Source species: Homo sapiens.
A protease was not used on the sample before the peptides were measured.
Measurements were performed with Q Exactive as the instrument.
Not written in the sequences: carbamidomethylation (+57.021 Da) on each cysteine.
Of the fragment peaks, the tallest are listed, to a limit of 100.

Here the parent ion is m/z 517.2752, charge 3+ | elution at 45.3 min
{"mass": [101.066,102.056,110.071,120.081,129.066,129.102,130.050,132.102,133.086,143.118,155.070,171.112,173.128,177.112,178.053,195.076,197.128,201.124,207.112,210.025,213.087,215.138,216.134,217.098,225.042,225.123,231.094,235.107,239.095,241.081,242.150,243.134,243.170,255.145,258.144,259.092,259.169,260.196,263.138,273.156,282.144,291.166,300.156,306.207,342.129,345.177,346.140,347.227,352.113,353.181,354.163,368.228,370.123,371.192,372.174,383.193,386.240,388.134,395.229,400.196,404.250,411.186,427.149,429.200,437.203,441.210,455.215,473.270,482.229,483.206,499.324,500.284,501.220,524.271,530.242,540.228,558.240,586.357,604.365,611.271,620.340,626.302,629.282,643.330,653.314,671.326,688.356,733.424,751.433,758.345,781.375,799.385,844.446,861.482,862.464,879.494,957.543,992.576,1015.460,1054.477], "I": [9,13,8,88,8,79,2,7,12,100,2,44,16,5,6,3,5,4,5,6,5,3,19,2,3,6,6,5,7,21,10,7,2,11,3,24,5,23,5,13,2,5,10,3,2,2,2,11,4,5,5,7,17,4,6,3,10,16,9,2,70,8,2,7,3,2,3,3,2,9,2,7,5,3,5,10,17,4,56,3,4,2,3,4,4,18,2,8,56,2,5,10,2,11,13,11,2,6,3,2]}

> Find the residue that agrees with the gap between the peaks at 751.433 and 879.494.
The match is glutamine (Q): gap 128.061, residue mass 128.059.

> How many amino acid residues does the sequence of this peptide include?
14 amino acid residues.

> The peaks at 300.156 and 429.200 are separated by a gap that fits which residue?
The spacing comes out at 129.044. That corresponds to glutamate (E), residue mass 129.043.

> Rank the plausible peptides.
{"GLEEELQFSLGSKI": "confident, 99%"}

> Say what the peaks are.
102.06	imm. E
120.08	imm. F
132.10	y1
143.12	a2
171.11	b2
173.13	SL-CO internal
201.12	SL internal
207.11	FS-CO internal
215.14	LE-CO internal
216.13	SK internal
217.10	FS-H2O internal
225.12	LE-H2O internal
235.11	FS internal
241.08	EE-H2O internal
242.15	LQ internal
243.13	LE internal
243.17	y2-NH3
255.15	GSK-H2O internal
258.14	SLG internal
259.09	EE internal
259.17	y5^2
260.20	y2
273.16	GSK internal
282.14	b3-H2O
300.16	b3
345.18	SLGS internal
347.23	y3
353.18	ELQ-H2O internal
354.16	LEE-H2O internal
370.12	EEE-H2O internal
371.19	ELQ internal
372.17	LEE internal
386.24	y4-H2O
388.13	EEE internal
404.25	y4
411.19	b4-H2O
429.20	b4
499.32	y5-H2O
501.22	LEEE internal
530.24	a5
540.23	b5-H2O
558.24	b5
586.36	y6-H2O
604.37	y6
643.33	a6
653.31	b6-H2O
671.33	b6
733.42	y7-H2O
751.43	y7
781.38	b7-H2O
799.39	b7
861.48	y8-H2O
862.46	y8-NH3
879.49	y8
992.58	y9

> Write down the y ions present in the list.
y1, y2, y3, y4, y5, y6, y7, y8 and y9.